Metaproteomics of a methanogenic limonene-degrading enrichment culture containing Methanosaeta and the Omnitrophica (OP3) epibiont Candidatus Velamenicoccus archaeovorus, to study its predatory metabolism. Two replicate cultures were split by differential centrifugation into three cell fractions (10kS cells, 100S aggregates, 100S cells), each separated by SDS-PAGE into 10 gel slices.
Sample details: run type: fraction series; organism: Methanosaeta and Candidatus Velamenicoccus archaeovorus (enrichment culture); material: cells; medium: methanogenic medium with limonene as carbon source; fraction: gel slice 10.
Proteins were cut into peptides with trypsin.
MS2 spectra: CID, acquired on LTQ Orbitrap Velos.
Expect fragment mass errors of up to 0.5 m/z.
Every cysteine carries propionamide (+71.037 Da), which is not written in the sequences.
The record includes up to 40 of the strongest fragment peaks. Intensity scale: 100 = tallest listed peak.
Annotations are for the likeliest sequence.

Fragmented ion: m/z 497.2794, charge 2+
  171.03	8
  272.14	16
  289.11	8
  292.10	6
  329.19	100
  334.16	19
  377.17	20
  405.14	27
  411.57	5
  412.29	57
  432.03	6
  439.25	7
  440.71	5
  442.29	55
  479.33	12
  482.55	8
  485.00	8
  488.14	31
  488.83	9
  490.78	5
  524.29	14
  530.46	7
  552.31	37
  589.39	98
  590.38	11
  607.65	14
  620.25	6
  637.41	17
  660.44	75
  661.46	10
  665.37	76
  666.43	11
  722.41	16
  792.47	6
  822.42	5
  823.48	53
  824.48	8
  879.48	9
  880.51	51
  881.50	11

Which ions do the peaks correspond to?
329.19  y3+
589.39  y5+
665.37  b6+
660.44  y6+
412.29  y7++
442.29  y4+
823.48  y7+
880.51  y8+
552.31  b5+
488.14  p-H2O++
405.14  b4+
334.16  b3+
637.41  a6+
272.14  y2+
722.41  b7+
524.29  a5+
590.38  y5+ isotope
666.43  b6+ isotope
881.50  y8+ isotope
661.46  y6+ isotope
824.48  y7+ isotope
171.03  b2+
440.71  y8++

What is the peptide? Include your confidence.
IGYAFIGPR
Confidence: confident, 99%
Alternatives: n/a